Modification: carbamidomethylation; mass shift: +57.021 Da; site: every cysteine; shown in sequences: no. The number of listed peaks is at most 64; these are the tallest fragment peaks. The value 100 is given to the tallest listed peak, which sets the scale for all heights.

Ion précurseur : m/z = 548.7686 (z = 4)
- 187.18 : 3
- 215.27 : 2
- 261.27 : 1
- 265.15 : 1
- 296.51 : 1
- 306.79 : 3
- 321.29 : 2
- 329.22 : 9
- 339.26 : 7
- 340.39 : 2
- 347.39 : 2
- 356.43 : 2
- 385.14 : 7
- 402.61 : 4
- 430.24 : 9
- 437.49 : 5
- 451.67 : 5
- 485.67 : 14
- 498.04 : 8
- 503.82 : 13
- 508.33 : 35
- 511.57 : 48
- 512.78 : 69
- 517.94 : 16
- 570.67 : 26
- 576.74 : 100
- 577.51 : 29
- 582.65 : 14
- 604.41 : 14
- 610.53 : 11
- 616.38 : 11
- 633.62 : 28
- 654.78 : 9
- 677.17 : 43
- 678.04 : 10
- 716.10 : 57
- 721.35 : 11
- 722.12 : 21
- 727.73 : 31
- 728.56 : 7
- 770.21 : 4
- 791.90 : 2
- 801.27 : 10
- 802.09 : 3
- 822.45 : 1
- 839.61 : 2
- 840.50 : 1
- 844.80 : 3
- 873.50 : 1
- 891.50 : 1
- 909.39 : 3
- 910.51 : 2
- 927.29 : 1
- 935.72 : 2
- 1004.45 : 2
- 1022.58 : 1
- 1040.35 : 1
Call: EGCTGSFTSIMGYLYHIKK - 99%
PTMs: only the fixed ones; Calculated monoisotopic mass: 2191.0442 Da; Share of listed intensity explained: 53%; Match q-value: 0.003; Measured neutral mass: 2191.045 Da
Peak assignments: 576.74 y9^2; 385.14 y9^3; 633.62 y10^2; 677.17 y11^2; 451.67 y11^3; 727.73 y12^2; 485.67 y12^3; 844.80 y14^2; 582.65 y15^3; 616.38 y16^3; 187.18 b2; 508.33 y4-NH3; 791.90 y13-H2O^2; 329.22 b3-H2O; 430.24 b4-H2O; 721.35 b7-H2O; 909.39 b9-H2O; 511.57 y8^2 or b10-H2O^2; 801.27 y13^2 or y6; 910.51 b9-H2O M+1

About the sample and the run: Source organism: Gallus gallus. Digestion: trypsin. The instrument was LTQ Orbitrap Velos. Fragment m/z values are accurate only to about 0.5.